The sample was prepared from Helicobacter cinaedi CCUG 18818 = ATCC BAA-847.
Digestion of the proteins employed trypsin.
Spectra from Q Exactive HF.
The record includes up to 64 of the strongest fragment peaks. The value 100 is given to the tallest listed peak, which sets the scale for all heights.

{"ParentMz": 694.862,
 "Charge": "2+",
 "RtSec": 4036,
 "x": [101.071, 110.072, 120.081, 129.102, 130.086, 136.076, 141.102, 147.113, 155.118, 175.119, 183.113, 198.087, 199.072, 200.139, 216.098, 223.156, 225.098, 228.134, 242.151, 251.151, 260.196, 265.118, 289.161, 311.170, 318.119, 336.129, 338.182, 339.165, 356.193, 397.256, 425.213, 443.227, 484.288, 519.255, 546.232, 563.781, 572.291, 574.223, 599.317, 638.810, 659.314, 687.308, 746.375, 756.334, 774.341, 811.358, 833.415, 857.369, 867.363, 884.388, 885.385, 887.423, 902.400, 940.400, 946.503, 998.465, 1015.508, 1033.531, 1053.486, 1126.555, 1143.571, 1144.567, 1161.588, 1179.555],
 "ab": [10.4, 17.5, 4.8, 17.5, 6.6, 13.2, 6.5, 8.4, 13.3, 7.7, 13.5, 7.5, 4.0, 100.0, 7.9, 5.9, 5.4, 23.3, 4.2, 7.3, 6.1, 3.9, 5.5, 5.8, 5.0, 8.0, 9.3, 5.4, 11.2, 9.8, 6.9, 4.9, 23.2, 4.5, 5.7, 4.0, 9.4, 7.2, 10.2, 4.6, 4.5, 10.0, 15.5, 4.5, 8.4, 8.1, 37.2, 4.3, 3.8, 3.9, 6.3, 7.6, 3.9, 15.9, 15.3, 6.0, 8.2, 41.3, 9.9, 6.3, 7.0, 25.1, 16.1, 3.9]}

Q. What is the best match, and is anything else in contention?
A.
  NIQSLSFDSHIK (prob. 99%)

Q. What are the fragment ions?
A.
ion	m/z
a(2)+	200.14
y(9)+	1033.53
y(7)+	833.42
y(10)-NH3+	1144.57
b(2)+	228.13
y(4)+	484.29
Imm-H	110.07
y(1)-H2O+	129.10
y(10)+	1161.59
y(8)+	946.50
b(3)+	356.19
Imm-Q	101.07
y(5)+	599.32
y(3)+	397.26
y(10)-H2O++	572.29
b(3)-H2O+	338.18
y(1)+	147.11
int(QS)	216.10
b(8)-H2O+	887.42
int(QS-H2O)	198.09
int(HI)	251.15
y(10)-H2O+	1143.57
b(4)-H2O+	425.21
y(1)-NH3+	130.09
y(2)+	260.20
int(HI-CO)	223.16
b(3)-NH3+	339.17
int(SH)	225.10
b(4)+	443.23
Imm-F	120.08
int(IQ)	242.15

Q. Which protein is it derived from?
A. Arginine--tRNA ligase (argS, A0ABN0B8T1), residues 439 to 450.

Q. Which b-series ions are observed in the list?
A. b2, b3 and b4.